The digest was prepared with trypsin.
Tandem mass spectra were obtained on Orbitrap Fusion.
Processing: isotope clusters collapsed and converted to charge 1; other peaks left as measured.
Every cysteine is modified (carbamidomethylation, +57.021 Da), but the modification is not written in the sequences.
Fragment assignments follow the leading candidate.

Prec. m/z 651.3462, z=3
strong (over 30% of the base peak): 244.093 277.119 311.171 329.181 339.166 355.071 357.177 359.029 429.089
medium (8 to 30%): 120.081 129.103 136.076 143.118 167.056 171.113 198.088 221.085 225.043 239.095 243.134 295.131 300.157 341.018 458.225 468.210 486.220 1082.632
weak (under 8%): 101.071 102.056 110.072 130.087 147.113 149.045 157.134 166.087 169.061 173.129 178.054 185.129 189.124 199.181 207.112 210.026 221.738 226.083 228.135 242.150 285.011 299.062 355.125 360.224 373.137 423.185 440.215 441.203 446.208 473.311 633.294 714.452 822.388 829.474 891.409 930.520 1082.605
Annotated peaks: 136.076 Y immonium | 129.103 y_1-H2O | 147.113 y_1 | 891.409 b_8-H2O | 930.520 y_10 | 110.072 H immonium | 130.087 y_1-NH3 | 829.474 y_9 | 102.056 E immonium | 473.311 y_5 | 360.224 y_4 | 714.452 y_8 | 822.388 b_7 | 446.208 b_8-H2O(2+)
Peptide candidates: {"YEVHHGVSITDGAIIAAAK": "90%"}
Molecular formula: C87H138N24O27
Error: +0.2 ppm
Matched intensity: 9%
Backbone bonds with an ion: 7 of 18
Neutral mass: 1951.017 Da
Residues the ladder does not order: Y1-V7, S8-I9, G12-I14